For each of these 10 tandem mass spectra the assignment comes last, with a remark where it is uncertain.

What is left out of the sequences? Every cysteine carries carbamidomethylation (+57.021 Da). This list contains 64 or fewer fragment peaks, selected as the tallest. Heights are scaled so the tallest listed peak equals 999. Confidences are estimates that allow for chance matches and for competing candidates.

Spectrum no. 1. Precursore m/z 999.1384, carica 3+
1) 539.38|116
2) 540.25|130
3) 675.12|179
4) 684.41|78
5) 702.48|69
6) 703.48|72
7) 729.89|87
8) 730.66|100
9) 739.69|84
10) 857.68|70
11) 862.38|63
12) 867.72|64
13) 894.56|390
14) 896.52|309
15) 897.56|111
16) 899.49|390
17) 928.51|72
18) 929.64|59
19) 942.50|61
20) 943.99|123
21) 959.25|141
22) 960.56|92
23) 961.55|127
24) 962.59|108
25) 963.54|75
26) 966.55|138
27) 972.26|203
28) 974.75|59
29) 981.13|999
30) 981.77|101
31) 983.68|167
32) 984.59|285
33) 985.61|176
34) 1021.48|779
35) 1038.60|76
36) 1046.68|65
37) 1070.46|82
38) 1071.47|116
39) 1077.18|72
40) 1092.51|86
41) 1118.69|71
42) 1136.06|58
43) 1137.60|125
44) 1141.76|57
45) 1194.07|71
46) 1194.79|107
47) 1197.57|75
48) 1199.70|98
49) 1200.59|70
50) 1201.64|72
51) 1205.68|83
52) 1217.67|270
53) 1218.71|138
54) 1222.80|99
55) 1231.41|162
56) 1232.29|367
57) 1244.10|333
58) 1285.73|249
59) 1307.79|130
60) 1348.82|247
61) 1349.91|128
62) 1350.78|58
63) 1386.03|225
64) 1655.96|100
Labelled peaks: -
Plausible peptides: none found

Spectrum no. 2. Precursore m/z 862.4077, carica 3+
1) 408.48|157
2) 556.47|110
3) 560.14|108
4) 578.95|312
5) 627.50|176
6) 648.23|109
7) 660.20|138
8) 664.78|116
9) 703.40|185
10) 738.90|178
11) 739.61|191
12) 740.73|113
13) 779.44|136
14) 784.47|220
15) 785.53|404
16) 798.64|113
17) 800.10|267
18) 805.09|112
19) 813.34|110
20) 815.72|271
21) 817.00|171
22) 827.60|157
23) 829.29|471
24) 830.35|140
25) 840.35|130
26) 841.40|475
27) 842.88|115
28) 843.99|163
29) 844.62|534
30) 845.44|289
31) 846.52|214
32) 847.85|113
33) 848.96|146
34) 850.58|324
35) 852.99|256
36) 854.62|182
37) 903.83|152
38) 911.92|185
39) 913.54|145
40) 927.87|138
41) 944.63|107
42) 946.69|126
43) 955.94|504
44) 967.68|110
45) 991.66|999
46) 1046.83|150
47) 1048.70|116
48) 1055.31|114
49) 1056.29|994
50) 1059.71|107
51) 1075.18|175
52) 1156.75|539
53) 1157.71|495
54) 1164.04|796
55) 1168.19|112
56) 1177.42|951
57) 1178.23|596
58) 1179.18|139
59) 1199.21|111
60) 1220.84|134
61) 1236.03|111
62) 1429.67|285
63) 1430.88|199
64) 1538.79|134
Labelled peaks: -
Plausible peptides: no peptide assigned

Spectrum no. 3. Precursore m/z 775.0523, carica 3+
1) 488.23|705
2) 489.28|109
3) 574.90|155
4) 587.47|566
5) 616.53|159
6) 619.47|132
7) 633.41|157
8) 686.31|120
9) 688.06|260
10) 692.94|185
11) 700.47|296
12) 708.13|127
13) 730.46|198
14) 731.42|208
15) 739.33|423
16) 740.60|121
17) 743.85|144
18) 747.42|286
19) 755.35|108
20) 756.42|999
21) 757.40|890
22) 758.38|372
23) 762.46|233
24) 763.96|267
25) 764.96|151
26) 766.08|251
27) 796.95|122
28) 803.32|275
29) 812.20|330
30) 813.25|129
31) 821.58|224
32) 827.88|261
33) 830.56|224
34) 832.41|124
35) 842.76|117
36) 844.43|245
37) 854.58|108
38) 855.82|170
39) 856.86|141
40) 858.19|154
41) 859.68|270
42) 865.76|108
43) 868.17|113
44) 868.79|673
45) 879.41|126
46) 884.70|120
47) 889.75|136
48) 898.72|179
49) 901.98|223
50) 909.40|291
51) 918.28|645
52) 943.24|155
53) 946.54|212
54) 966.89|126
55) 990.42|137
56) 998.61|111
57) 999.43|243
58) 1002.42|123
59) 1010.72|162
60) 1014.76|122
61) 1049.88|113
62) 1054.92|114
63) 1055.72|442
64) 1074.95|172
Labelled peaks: -
Plausible peptides: unassigned

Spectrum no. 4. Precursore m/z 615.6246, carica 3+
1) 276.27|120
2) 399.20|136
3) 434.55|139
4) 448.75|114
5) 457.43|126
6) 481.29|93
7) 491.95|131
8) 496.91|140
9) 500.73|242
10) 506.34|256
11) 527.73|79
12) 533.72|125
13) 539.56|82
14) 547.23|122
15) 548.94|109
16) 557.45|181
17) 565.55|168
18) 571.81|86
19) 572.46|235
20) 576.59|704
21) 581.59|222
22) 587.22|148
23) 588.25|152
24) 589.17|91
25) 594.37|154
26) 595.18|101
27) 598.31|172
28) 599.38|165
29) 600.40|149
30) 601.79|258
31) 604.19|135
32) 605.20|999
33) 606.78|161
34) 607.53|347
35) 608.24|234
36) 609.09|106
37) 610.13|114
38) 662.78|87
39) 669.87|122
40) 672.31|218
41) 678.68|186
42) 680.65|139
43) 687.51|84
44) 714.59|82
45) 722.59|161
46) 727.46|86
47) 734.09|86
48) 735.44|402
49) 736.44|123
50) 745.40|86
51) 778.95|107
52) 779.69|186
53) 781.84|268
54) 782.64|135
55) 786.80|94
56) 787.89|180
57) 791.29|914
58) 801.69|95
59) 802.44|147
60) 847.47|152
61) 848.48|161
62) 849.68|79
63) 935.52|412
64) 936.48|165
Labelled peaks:
* 276.27 = y2+
* 672.31 = b12-H3PO4++
Plausible peptides:
  TAM(ox)AERS(ph)RLVTEQEK (possible)
  TAM(ox)AERSRLVT(ph)EQEK (unlikely)
  T(ph)AM(ox)AERSRLVTEQEK (unlikely)

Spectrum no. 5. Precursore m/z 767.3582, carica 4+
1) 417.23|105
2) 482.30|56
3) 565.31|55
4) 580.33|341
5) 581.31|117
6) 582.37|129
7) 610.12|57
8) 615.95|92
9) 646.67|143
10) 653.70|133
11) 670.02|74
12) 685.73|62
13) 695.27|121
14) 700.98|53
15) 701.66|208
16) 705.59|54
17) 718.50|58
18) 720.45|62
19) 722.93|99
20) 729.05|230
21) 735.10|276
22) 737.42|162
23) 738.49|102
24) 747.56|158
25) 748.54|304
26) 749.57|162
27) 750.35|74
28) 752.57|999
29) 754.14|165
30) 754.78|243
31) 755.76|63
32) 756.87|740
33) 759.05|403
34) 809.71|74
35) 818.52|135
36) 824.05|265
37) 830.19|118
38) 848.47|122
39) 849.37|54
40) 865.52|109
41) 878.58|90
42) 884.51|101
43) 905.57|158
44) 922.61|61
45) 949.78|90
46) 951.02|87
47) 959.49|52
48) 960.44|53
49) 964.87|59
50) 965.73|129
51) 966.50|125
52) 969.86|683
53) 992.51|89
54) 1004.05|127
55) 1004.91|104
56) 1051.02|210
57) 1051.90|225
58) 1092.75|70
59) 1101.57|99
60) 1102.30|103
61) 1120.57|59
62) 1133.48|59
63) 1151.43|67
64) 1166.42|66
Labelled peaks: -
Plausible peptides: not identified

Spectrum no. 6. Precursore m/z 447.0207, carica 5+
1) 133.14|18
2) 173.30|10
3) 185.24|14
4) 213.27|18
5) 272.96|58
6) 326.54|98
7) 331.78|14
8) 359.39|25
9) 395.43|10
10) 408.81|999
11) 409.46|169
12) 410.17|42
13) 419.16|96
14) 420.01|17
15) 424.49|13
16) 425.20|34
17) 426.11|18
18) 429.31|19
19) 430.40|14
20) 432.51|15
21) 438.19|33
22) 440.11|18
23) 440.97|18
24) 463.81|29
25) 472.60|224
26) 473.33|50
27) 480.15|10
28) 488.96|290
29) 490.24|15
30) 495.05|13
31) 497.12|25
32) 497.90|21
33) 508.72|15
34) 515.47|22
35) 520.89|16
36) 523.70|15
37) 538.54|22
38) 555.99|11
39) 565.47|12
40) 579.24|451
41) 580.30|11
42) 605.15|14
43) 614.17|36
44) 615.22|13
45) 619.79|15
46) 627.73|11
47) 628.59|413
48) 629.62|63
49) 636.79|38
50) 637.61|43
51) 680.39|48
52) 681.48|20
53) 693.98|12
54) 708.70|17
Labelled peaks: -
Plausible peptides: no reliable match

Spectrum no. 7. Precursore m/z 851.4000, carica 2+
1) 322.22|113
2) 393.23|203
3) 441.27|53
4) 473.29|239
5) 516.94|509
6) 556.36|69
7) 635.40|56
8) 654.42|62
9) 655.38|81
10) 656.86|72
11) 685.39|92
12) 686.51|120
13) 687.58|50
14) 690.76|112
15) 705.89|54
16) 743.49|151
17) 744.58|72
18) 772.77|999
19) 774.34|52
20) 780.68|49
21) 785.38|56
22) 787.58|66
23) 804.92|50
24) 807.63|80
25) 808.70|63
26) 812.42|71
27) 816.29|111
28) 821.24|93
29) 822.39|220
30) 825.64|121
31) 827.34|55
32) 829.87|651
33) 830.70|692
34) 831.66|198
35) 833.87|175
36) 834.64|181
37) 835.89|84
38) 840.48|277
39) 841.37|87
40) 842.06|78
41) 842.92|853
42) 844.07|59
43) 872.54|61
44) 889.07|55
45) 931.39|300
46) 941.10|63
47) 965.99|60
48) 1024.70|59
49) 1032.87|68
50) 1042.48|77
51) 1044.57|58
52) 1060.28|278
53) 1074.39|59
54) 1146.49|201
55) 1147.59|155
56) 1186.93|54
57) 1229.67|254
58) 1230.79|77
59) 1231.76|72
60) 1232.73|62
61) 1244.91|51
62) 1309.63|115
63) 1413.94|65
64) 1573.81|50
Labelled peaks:
* 473.29 = y5+
* 655.38 = y13++
* 686.51 = y7+
* 687.58 = y7+ iso1
* 690.76 = y14++
* 743.49 = y8+
* 744.58 = y8+ iso1
* 772.77 = y15++
* 812.42 = y9-H2O+
* 830.70 = y9+
* 831.66 = y9+ iso1
* 842.06 = precursor-H2O++
* 931.39 = y10+
* 1042.48 = y11-NH3+
* 1146.49 = y12+
* 1147.59 = y12+ iso1
* 1309.63 = y13+
Plausible peptides:
  (ac)-DYAYSQTSGGRPGATK via the M+1 peak (confident)
Calculated monoisotopic mass: 1699.7802 Da
Explained intensity: 38%
Bonds covered: 9 of 15

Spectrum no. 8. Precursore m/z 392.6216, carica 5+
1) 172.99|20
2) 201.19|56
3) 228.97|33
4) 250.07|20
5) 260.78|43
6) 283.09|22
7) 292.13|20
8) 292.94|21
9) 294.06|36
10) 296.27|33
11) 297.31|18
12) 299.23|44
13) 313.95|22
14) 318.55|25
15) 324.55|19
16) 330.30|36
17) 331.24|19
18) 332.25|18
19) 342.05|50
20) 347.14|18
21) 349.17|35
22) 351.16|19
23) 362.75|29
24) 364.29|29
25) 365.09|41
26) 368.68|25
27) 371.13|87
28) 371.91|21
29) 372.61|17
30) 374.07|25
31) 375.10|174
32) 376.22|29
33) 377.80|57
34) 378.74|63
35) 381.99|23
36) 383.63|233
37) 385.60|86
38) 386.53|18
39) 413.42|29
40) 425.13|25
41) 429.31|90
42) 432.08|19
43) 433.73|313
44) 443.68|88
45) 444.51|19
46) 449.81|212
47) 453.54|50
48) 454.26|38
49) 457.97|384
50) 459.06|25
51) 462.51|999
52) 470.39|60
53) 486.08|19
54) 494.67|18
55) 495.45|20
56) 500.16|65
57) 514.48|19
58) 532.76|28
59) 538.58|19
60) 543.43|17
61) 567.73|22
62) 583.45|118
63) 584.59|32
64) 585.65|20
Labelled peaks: -
Plausible peptides: no reliable match

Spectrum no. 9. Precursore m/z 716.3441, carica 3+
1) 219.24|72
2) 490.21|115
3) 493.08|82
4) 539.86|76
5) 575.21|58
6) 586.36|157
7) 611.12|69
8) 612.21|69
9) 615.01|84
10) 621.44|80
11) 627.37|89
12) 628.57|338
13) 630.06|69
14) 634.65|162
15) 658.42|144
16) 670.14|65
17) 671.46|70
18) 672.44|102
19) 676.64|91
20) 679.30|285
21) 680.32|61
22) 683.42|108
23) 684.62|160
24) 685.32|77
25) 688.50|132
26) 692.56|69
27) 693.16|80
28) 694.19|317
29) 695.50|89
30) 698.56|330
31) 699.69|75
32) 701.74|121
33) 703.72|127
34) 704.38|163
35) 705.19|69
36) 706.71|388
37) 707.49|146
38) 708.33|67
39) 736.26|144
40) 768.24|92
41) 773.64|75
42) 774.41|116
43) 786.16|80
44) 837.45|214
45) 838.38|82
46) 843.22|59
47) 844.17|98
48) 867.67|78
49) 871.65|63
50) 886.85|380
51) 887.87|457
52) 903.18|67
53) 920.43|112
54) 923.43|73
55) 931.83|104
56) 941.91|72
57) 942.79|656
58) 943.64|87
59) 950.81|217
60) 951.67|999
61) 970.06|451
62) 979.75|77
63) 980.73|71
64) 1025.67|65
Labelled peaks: -
Plausible peptides: unknown

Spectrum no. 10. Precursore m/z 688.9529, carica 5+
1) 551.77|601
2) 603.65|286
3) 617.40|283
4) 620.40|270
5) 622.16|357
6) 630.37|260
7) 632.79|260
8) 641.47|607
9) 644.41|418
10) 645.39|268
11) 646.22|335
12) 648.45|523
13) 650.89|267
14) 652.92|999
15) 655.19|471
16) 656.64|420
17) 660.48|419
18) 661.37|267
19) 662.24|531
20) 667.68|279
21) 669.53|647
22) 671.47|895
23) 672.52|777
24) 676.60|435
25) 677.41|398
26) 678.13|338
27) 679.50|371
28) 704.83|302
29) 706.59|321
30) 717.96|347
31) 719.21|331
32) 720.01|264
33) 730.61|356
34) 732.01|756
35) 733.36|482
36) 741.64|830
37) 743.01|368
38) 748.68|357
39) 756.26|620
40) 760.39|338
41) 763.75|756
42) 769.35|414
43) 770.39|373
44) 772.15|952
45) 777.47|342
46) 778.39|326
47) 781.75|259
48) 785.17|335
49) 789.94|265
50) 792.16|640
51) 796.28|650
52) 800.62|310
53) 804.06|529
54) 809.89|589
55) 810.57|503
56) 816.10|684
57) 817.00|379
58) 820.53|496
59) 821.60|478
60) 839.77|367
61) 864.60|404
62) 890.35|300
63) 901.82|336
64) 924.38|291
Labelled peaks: -
Plausible peptides: no peptide assigned

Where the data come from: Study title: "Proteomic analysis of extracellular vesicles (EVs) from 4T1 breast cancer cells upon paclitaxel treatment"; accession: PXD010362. Species: Mus musculus. The instrument used was LTQ Orbitrap Elite. Fragment tolerance: 0.5 m/z.